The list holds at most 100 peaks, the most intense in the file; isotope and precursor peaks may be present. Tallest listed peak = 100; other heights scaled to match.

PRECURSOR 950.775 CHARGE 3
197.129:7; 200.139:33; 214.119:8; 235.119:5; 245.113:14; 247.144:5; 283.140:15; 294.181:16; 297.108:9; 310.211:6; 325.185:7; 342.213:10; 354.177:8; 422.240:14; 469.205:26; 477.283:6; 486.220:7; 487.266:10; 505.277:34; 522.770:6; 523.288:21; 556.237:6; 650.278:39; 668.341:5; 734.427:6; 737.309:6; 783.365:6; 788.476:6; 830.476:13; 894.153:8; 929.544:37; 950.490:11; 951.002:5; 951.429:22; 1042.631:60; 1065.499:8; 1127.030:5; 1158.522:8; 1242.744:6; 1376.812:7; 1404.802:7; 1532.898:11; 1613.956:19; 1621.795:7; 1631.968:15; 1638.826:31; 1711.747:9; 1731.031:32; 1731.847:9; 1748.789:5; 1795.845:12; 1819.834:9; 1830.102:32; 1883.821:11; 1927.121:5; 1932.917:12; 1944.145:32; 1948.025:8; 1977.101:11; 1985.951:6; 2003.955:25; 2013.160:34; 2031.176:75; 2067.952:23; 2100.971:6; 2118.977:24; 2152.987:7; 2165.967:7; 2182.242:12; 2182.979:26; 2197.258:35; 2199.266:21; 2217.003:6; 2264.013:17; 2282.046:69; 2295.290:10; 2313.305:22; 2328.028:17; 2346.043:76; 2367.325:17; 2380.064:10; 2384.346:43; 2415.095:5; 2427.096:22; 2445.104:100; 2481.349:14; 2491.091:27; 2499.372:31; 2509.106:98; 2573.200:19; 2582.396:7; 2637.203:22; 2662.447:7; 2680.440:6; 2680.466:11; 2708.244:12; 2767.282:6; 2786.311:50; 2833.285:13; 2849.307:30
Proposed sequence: AAAKYYDAIAC[Carbamidomethyl]LKNLQM[Oxidation]KEQPGSPE plus a calcium ion in place of two protons (+37.947 Da), site not determined
Reliability: tentative, 40%
Also possible: n/a
Fragment assignments: 214.119 b3, 245.113 y2, 283.140 int. QPG, 325.185 b4-NH3, 342.213 b4, 477.283 a5, 486.220 y5, 487.266 b5-H2O, 505.277 b5, 668.341 b6, 783.365 b7, 1748.789 y15-CH4SO, 1819.834 y16-CH4SO, 1883.821 y16, 1932.917 y17-CH4SO, 2003.955 y18-CH4SO, 2067.952 y18, 2118.977 y19-CH4SO, 2165.967 y19-NH3, 2182.979 y19, 2282.046 y20-CH4SO, 2328.028 y20-H2O, 2346.043 y20, 2445.104 y21-CH4SO, 2491.091 y21-H2O, 2509.106 y21, 2573.200 y22-CH4SO, 2637.203 y22, 2708.244 y23

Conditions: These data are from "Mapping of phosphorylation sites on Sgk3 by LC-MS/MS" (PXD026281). Sample species: Homo sapiens. Recorded for this sample: strain: HEK 293T cells (expression host); material: purified recombinant Sgk3 protein; extract: GluC digest. The protease here was Glu-C. Spectra from Q Exactive. Multiply charged fragments may be listed at their singly charged m/z, since the data were charge-deconvoluted.